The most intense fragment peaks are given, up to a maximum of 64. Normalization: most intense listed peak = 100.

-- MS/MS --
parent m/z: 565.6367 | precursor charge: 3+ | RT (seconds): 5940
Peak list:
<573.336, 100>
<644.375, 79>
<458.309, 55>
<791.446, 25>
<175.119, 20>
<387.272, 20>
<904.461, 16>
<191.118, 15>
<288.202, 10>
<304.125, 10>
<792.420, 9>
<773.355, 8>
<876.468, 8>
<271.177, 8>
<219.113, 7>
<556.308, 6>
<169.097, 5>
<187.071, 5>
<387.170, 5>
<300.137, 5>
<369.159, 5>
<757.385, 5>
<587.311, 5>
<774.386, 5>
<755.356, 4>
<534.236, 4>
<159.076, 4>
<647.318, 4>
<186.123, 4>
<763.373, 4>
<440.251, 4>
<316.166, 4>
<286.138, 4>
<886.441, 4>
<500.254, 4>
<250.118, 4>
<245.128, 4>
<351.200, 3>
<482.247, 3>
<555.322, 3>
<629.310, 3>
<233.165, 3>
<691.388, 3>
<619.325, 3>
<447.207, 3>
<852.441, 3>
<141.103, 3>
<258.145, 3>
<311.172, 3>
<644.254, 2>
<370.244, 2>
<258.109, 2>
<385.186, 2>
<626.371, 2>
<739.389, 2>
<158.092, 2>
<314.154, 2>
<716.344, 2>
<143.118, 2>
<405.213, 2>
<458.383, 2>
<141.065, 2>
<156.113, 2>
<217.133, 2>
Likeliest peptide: FPAMSLSGLFAN[Deamidated]AVLR (prob. 99%)
PTMs: deamidation on N12
Chemical formula: C78H123N19O21S
Precursor mass error: +1.2 ppm
Intensity explained: 80%
Bonds covered: 12 of 15
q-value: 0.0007
Neutral mass: 1693.888 Da
Order not shown by the fragments: F1-P2, S7-L9
What each peak is: 141.103: internal PA-CO, 158.092: y1-NH3, 159.076: internal AN[Deamidated]-CO, 169.097: internal PA, 175.119: y1, 187.071: internal AN[Deamidated], 191.118: internal FA-CO, 217.133: a2, 219.113: internal FA, 245.128: b2, 258.109: internal AN[Deamidated]A, 258.145: internal LSG, 271.177: y2-NH3, 286.138: internal N[Deamidated]AV, 288.202: y2, 300.137: internal PAM, 316.166: b3, 370.244: y3-NH3, 387.170: internal PAMS, 387.272: y3, 405.213: internal SGLF, 447.207: b4, 458.309: y4, 500.254: internal PAMSL, 534.236: b5, 556.308: y5-NH3, 573.336: y5, 619.325: a6, 629.310: b6-H2O, 644.375: y6, 647.318: b6, 716.344: b7-H2O, 791.446: y7, 876.468: a9, 904.461: b9

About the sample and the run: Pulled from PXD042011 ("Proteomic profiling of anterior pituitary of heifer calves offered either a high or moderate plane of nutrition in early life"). The sample originates from Bos taurus. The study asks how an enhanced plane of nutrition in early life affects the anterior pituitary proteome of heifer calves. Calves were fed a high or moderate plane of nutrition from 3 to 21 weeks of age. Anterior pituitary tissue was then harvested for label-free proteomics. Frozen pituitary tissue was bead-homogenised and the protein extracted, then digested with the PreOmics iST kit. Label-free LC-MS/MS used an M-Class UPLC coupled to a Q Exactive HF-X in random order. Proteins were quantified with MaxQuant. Digestion of the proteins employed trypsin. Fragmentation = HCD.